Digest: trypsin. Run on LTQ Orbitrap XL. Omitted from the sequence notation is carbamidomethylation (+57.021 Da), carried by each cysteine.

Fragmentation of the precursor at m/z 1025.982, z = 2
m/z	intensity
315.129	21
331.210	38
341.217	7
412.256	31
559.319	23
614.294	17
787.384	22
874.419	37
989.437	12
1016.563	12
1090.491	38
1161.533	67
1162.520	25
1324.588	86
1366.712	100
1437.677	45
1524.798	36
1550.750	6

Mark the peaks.
b3 315.13, b5 614.29, y7 787.38, y8 874.42, y9 989.44, y10 1090.49, y11 1161.53, y12 1324.59, y13 1437.68, y14 1550.75

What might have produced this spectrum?
ADQWLLYATDSPWAGNSR (prob. 99%)